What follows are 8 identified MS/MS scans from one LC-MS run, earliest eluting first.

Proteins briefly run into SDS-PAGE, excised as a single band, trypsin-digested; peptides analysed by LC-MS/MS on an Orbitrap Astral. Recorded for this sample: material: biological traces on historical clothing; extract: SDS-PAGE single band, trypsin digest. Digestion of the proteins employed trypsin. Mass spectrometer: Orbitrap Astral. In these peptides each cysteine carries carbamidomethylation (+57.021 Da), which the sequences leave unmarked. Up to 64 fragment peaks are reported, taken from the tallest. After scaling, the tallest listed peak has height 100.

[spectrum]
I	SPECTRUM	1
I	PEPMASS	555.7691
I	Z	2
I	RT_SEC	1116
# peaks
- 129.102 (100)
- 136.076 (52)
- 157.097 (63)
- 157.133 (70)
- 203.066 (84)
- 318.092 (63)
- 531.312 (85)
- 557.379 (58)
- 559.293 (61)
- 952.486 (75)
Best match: SDDYVAIAEK - probable
Theoretical neutral mass: 1109.5241 Da; Backbone bonds with an ion: 3 of 9; Measured neutral mass: 1109.524 Da; Order taken from the database: S1-D2, Y4-V5, A6-K10
Ion assignments: y5 (531.312), b2 (203.066), b3 (318.092), y1-18 (129.102), immonium Y (136.076)

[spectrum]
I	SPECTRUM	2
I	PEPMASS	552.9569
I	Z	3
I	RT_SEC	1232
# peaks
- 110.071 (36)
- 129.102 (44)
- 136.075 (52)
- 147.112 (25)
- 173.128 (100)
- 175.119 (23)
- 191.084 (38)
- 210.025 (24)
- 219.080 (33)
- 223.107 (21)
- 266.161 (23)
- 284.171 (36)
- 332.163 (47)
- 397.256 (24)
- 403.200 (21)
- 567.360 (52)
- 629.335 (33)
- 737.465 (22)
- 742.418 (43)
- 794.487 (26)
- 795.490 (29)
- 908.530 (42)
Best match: M[Oxidation]AIAM[Oxidation]AQNGGIGILHK - confident
Theoretical neutral mass: 1655.8487 Da; Backbone bonds with an ion: 10 of 15; Measured neutral mass: 1655.849 Da; Order taken from the database: M1-A2, M5-Q7, G10-I11, G12-I13
Ion assignments: y1 (147.112), y2 (284.171), y3 (397.256), y5 (567.360), y7 (737.465), y8 (794.487), y9 (908.530), b2 (219.080), b3 (332.163), b4 (403.200), y1-18 (129.102), y2-18 (266.161), a2 (191.084), immonium H (110.071)

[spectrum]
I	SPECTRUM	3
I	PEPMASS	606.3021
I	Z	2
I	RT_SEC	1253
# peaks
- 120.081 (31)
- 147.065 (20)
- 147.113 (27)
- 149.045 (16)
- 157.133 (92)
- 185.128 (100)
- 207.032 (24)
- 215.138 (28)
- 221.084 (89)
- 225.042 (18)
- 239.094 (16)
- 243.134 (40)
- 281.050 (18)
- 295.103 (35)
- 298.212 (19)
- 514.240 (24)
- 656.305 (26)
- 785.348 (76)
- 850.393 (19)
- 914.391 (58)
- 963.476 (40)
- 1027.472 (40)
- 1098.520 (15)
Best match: LALEEAAM[Oxidation]GYK - confident
Theoretical neutral mass: 1210.5904 Da; Backbone bonds with an ion: 6 of 10; Measured neutral mass: 1210.590 Da; Order taken from the database: A6-Y10
Ion assignments: y1 (147.113), y6 (656.305), y7 (785.348), y8 (914.391), y9 (1027.472), y10 (1098.520), b2 (185.128), b3 (298.212), y8-64 (850.393), y9-64 (963.476), a2 (157.133), internal-LE-28 (215.138), internal-LE (243.134)

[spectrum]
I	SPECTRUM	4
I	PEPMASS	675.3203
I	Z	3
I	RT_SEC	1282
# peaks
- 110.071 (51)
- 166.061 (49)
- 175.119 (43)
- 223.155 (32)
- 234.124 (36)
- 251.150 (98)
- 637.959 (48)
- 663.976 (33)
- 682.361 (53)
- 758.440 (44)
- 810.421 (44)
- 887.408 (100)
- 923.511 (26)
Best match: LHDFDDTEQIQHQLER - probable
Theoretical neutral mass: 2022.9395 Da; Backbone bonds with an ion: 5 of 15; Measured neutral mass: 2022.939 Da; Order taken from the database: L1-H2, D3-Q9, H12-E15
Ion assignments: y1 (175.119), y5 (682.361), y6 (810.421), y7 (923.511), y14^2 (887.408), b2 (251.150), a2 (223.155), immonium H (110.071)

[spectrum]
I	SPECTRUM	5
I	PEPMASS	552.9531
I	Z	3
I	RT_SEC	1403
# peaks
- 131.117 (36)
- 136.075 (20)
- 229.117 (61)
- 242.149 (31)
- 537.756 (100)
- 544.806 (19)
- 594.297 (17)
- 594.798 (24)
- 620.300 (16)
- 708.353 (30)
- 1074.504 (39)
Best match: IQVELPEDISDKDR - probable
Theoretical neutral mass: 1655.8366 Da; Backbone bonds with an ion: 4 of 13; Measured neutral mass: 1655.837 Da; Order taken from the database: I1-Q2, V3-E4, P6-I9, S10-R14
Ion assignments: y5 (620.300), y9 (1074.504), y9^2 (537.756), y10^2 (594.297), y12^2 (708.353), b2 (242.149), internal-VE (229.117)

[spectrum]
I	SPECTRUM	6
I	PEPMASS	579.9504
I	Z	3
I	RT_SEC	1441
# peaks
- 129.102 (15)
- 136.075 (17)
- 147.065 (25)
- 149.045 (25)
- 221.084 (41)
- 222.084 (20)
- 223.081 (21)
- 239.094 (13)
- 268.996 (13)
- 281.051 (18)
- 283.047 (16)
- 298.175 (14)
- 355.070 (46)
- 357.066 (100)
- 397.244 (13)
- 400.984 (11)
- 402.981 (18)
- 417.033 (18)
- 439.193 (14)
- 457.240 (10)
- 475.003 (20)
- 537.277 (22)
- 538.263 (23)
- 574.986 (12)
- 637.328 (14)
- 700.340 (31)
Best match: DSHVVVMNGVYGGTFR - probable
Theoretical neutral mass: 1736.8304 Da; Backbone bonds with an ion: 5 of 15; Measured neutral mass: 1736.829 Da; Order taken from the database: D1-V4, M7-V10, G12-R16
Ion assignments: y5 (537.277), y6 (700.340), b4 (439.193), b5 (538.263), b6 (637.328), immonium Y (136.075)

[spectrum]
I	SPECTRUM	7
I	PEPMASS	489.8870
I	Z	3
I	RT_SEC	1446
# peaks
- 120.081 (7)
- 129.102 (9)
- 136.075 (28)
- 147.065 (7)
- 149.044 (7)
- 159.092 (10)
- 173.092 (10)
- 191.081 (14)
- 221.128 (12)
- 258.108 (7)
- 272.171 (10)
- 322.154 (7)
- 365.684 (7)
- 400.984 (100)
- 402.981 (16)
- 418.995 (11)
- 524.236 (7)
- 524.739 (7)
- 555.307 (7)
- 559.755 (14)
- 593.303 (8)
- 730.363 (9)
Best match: YWAGEMHVDGFR - probable
Theoretical neutral mass: 1466.6401 Da; Backbone bonds with an ion: 4 of 11; Measured neutral mass: 1466.639 Da; Order taken from the database: Y1-W2, G4-M6, V8-R12
Ion assignments: y5 (593.303), y6 (730.363), y6^2 (365.684), y9^2 (524.236), y10^2 (559.755), a2 (322.154), internal-AGE (258.108), immonium F (120.081), immonium Y (136.075), immonium W (159.092), y9^2 isotope (524.739)

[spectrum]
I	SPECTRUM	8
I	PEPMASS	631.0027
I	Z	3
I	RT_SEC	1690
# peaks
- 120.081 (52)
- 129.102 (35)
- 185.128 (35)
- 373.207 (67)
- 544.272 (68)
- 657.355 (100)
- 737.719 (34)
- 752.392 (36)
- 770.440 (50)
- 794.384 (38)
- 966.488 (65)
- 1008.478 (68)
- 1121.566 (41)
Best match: FYRPTEVDLLLGNPEK - probable
Theoretical neutral mass: 1889.9887 Da; Backbone bonds with an ion: 6 of 15; Measured neutral mass: 1889.986 Da; Order taken from the database: F1-E6, V7-D8, G12-N13, P14-K16
Ion assignments: y3 (373.207), y5 (544.272), y6 (657.355), y7 (770.440), b6 (794.384), b8 (1008.478), b9 (1121.566), y1-18 (129.102), immonium F (120.081)